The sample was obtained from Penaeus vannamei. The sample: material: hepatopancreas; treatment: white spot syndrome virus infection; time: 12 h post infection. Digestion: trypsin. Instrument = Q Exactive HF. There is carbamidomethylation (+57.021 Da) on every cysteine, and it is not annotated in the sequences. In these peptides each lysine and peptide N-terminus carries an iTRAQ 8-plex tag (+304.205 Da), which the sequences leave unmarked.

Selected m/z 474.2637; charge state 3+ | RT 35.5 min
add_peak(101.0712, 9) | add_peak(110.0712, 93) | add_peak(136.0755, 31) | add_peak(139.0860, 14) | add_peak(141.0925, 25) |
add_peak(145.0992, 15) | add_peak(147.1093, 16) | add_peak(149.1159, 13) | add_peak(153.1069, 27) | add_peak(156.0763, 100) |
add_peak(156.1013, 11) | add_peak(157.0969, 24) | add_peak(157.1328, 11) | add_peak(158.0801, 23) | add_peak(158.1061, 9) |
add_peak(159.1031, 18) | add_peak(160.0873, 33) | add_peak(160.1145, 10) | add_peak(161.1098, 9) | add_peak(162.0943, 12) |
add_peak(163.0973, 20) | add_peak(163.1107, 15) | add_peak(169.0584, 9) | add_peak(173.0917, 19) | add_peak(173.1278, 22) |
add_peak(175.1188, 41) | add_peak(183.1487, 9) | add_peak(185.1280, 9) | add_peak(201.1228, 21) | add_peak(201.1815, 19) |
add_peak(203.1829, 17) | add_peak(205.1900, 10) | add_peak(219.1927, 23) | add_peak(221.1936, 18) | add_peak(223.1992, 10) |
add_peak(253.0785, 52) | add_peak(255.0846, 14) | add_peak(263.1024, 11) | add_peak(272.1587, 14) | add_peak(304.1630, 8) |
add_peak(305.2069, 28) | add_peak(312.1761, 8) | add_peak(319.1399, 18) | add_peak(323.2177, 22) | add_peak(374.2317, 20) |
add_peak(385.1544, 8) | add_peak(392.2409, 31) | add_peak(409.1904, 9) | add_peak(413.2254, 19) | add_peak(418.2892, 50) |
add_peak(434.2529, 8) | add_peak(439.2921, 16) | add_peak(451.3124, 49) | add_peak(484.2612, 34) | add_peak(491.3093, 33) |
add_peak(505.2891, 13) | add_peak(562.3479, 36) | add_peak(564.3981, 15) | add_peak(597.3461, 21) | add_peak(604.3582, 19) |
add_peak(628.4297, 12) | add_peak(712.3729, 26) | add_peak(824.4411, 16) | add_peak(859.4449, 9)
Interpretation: SVAFDLATHR
Match probability: 99%
Competing matches: nothing close
Mods: only the fixed ones | Chemical formula: C56[13C]7H101N18[15N]O18 | Theoretical neutral mass: 1419.7777 Da | Precursor mass error: -5.9 ppm | Share of listed intensity explained: 27% | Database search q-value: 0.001 | Protein: methylmalonyl-CoA mutase (C7M84_024144, A0A423U1T5) | Precursor neutral mass: 1419.769 Da | Peptide ends: one end was not made by the enzyme
Matched peaks:
| m/z | ion |
|---|---|
| 110.0712 | imm(H) |
| 175.1188 | y1 |
| 312.1761 | y2 |
| 392.2409 | b1 |
| 413.2254 | y3 |
| 484.2612 | y4 |
| 491.3093 | b2 |
| 562.3479 | b3 |
| 597.3461 | y5 |
| 712.3729 | y6 |
| 824.4411 | b5 |
| 859.4449 | y7 |